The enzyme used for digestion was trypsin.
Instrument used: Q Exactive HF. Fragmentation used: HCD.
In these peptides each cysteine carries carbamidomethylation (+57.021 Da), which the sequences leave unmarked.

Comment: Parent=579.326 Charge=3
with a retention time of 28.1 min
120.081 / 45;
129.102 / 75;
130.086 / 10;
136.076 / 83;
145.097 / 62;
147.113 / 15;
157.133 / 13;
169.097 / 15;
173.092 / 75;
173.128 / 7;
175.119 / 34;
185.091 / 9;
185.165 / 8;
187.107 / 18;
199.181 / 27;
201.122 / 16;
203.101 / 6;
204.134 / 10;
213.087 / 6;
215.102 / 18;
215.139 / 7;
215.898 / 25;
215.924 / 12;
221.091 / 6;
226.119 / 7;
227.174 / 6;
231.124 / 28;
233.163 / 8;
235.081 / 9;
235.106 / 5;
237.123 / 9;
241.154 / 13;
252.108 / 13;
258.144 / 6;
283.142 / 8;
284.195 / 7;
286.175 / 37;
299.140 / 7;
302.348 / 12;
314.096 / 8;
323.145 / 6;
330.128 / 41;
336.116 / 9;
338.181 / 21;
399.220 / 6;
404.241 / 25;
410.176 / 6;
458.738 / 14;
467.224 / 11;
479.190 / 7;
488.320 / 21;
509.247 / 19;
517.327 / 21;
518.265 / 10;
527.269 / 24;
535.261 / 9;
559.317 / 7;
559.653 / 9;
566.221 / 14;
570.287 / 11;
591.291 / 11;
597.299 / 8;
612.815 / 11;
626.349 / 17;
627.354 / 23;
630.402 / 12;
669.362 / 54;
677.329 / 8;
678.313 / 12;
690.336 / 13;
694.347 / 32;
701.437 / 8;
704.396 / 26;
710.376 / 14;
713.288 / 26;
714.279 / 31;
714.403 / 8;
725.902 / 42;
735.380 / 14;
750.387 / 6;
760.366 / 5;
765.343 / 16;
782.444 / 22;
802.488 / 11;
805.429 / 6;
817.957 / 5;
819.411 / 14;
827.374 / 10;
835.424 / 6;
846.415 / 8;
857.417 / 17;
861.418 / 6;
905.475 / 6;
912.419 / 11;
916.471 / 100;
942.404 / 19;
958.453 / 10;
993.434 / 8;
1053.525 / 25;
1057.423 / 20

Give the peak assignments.
a2 at 145.10; b2 at 173.09; y1 at 175.12; int. LIG at 284.20; b3 at 286.18; y8^2 at 458.74; y4 at 488.32; y9-H2O^2 at 518.27; y9^2 at 527.27; y12^2 at 669.36; y6 at 704.40; y13^2 at 725.90; y14^2 at 782.44; b8-H2O at 802.49; y15^2 at 817.96; y7 at 819.41; y8 at 916.47; y9 at 1053.53

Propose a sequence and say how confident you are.
TALIGVKHPDTDTVIR [0.99]
Probable co-eluting peptide: VDDIFSCDGK/2 at m/z 578.25, with y1 at 147.11; y2 at 204.13; b2 at 215.10; b3 at 330.13; y4 at 479.19; y5 at 566.22; y6 at 713.29